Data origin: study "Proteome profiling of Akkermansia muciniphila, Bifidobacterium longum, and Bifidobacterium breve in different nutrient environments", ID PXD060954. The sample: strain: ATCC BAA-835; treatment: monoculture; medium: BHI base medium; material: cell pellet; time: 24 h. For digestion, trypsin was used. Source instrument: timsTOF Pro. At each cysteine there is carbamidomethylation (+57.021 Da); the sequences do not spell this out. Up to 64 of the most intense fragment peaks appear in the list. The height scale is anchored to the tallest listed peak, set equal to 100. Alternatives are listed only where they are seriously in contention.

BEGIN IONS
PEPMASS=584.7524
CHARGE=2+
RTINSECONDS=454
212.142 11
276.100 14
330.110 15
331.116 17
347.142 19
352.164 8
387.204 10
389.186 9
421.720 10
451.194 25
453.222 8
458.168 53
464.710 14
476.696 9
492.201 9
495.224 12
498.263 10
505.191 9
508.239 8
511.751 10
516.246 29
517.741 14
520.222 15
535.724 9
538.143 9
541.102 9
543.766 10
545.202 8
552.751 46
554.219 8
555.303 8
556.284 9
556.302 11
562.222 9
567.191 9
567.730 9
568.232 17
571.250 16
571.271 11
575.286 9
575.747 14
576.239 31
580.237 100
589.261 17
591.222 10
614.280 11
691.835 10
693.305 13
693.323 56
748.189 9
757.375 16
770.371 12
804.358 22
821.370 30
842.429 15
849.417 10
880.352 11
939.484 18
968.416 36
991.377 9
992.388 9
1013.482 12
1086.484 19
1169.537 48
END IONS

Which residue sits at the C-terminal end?
R (arginine).

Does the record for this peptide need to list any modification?
Affirmative: oxidation on M3 and oxidation on M7.

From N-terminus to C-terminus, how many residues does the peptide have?
Peptide length = 9 residues.

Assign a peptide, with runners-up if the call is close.
EAM[+15.9949]QLEM[+15.9949]ER
Match confidence: secure, 99%

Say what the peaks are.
{"int. M[+15.9949]Q": 276.100, "b3-H2O+": 330.110, "y3+": 451.194, "b4-H2O+": 458.168, "y8++": 520.222, "precursor-CH4SO++": 552.751, "y4-H2O+": 562.222, "b5-H2O+": 571.250, "precursor-H2O++": 575.747, "precursor-NH3++": 576.239, "y4+": 580.237, "b5+": 589.261, "y5+": 693.323, "y6-CH4SO+": 757.375, "y6-NH3+": 804.358, "y6+": 821.370, "y7+": 968.416}

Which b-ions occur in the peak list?
b5.

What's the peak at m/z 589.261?
It is b5+ at m/z 589.261: the first 5 residues (EAMQL), charge 1+.

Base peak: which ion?
Peak m/z 580.237 -> y4+: the last 4 residues (EMER), charge 1+.

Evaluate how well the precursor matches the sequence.
Computed m/z 584.7523, giving +0.2 ppm error.